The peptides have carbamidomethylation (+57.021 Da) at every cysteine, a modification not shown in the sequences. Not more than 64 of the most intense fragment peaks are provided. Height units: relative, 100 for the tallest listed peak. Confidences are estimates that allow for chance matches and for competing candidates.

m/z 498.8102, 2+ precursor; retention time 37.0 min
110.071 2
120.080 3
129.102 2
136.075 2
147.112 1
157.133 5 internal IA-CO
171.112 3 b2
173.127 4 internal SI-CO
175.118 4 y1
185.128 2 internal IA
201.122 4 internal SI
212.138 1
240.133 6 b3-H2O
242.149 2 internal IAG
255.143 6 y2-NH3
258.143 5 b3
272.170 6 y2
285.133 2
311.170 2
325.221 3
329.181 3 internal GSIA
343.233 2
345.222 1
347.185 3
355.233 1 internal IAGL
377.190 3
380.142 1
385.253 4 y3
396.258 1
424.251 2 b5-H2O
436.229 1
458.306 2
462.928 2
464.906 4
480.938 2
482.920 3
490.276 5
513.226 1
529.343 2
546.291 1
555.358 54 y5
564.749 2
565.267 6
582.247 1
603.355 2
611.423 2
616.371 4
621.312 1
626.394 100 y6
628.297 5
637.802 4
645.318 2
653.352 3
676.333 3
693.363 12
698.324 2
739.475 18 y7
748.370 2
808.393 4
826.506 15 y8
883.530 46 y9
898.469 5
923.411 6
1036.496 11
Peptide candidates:
1) LGSIAGLIPR | confident, 99%
Modified residues: none; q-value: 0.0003; Order not fixed by the main ion series: G6-L7

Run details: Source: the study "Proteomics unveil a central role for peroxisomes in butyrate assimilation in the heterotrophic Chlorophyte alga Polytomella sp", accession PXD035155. The sample material stems from Polytomella sp. SAG 198.80. Recorded for this sample: strain: SAG 198.80; material: cells; medium: HAP medium with acetate (1 gC/L); time: exponential growth phase. The digestion used trypsin. The spectra were recorded on Q Exactive HF.